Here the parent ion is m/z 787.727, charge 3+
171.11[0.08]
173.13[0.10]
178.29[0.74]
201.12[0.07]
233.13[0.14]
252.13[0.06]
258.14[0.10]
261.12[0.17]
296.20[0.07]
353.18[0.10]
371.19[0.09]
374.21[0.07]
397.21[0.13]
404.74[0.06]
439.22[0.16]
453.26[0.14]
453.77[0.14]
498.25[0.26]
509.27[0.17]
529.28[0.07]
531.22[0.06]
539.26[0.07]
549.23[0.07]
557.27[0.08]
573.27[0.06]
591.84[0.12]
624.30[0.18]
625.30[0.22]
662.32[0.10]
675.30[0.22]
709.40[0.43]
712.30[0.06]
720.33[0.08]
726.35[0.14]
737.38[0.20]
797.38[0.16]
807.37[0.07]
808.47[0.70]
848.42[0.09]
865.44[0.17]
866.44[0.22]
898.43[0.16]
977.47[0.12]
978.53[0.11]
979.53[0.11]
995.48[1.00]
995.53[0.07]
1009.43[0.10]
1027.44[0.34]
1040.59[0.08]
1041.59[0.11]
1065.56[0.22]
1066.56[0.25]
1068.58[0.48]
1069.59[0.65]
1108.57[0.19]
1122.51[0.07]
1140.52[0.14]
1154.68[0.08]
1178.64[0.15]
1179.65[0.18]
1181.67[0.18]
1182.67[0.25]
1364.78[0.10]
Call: LSSTC(+57.02)LYSDIILPTATWYEK, probability 99%
Modifications: carbamidomethylation on C5; Explained intensity: 34%; Cleavages seen: 12 of 19; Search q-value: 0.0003; Organism: Escherichia coli; Residues whose order the peaks leave open: L1-S2, S3-C5, Y7-D9, Y18-K20
Peak assignments: y8 995.48; b9 1027.44; y8++ 498.25; y4 625.30; y9 1108.57; y6 797.38; y3 439.22; y7 898.43; y5 726.35; b10 1140.52; y8-H2O 977.47; a2 173.13; b9-H2O 1009.43; b6 662.32; y2-H2O 258.14; b4-H2O 371.19; internal PTATW 557.27; internal PTATWY 720.33; b2 201.12; b10-H2O 1122.51; b7-H2O 807.37; b5 549.23; b5-H2O 531.22

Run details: The material is from Escherichia coli. Anti-FLAG pulldown with TEV elution; sulfo-SDA crosslinking (50-1000 µM) with UV stimulation at 365 nm; LysC/trypsin digestion; Superdex peptide SEC fractionation; nanoLC on 50 cm EASY-Spray C18; Orbitrap Fusion Lumos DDA with HCD; xiSEARCH. Recorded for this sample: run type: fraction series; strain: K12; material: affinity pull-down eluate from cell lysate; genotype: SPA-tagged nusG; treatment: anti-FLAG pull-down, bait NusG; extract: sulfo-SDA crosslinked tryptic peptides, peptide size exclusion fraction; fraction: SEC fraction 08. The proteins were cleaved with trypsin. Instrument | Orbitrap Fusion Lumos.